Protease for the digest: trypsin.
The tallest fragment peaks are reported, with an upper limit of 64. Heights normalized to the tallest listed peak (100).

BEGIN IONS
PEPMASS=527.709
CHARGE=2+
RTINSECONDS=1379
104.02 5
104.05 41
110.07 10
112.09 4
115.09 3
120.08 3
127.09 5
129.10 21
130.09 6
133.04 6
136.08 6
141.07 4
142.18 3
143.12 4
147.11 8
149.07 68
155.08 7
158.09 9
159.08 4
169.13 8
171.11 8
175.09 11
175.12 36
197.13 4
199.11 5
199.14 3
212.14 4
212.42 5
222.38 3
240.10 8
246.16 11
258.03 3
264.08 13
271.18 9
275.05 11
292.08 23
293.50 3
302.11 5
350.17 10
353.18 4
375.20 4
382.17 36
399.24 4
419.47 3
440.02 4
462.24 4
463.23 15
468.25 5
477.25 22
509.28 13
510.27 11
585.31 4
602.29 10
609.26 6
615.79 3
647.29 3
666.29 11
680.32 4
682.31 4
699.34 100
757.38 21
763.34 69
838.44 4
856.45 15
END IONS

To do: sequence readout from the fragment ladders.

The precursor, m/z 527.709 with charge state 2+, has neutral mass 1053.403 Da.

y-ion series, C-terminus onward, starting at 19.018 (water plus a proton):
y1 175.12: +156.10 = R
y2 246.16: +71.04 = A
y3 375.20: +129.04 = E
y4 462.24: +87.04 = S
y5 609.26: +147.02 = M(+15.99)
y6 666.29: +57.03 = G
y7 763.34: +97.05 = P
MH+ - last y ion: 291.07 = possibly C(+57.02) + M (order not shown)

Reading, N- to C-terminus: (291.07 Da)PGM(+15.99)SEAR (unresolved stretches are given as masses).

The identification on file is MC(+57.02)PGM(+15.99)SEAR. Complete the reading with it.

- MC(+57.02): calculated 291.071, observed 291.07
Total: 1053.404 Da calculated, 1053.403 Da from the precursor.

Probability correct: 0.99
Peak annotations:
104.05 M immonium
112.09 R-NH3 immonium
133.04 C(cam) immonium
158.09 y1-NH3
175.12 y1
246.16 y2
264.08 a2
292.08 b2
302.11 internal-PGM(+15.99)
350.17 y7-CH4SO(2+)
375.20 y3
382.17 y7(2+)
462.24 y4
602.29 y6-CH4SO
609.26 y5
666.29 y6
699.34 y7-CH4SO
763.34 y7